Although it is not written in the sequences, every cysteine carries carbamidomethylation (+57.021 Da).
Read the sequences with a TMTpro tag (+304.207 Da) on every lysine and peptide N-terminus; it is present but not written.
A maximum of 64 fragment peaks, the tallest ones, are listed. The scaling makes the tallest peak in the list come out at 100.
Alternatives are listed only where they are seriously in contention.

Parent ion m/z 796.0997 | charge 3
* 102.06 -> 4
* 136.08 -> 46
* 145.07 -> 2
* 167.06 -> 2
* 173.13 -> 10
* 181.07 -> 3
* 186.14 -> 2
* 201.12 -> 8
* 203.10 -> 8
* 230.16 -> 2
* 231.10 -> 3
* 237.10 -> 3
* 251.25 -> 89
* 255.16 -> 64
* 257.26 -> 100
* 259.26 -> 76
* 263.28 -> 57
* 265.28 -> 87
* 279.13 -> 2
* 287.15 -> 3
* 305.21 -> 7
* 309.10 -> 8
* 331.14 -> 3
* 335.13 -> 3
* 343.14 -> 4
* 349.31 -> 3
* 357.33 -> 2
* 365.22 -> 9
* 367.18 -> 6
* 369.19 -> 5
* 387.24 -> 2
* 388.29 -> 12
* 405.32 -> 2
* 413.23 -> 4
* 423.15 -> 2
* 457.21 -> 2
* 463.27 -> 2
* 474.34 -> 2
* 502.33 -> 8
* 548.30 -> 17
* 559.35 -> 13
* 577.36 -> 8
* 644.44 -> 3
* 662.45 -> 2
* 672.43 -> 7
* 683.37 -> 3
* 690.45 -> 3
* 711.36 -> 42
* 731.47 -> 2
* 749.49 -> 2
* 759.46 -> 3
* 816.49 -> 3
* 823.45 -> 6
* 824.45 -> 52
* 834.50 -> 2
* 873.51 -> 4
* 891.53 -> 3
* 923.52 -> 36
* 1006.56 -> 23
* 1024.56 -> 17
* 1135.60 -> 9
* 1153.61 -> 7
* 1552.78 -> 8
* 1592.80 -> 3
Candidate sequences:
- GADYLVTEVENGGSLGS[Dehydrated]K - good
PTMs: dehydration on S17; Formula: C92[13C]14H170N22[15N]4O35; Theoretical neutral mass: 2385.2673 Da; Mass error: +4.2 ppm; Intensity explained: 34%; Measured neutral mass: 2385.277 Da
Peak annotations: 136.08 imm. Y, 305.21 whole tag, 502.33 y2-H2O, 548.30 b3, 559.35 y3-H2O, 577.36 y3, 672.43 y4-H2O, 683.37 a4, 690.45 y4, 711.36 b4, 759.46 y5-H2O, 816.49 y6-H2O, 824.45 b5, 834.50 y6, 873.51 y7-H2O, 891.53 y7, 923.52 b6, 1006.56 b7-H2O, 1024.56 b7, 1135.60 b8-H2O, 1153.61 b8, 1552.78 b12

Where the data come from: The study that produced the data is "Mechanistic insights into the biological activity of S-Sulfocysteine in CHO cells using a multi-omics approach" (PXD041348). Material from Cricetulus griseus was analysed. Cleaved with trypsin. Spectrometer: timsTOF Pro.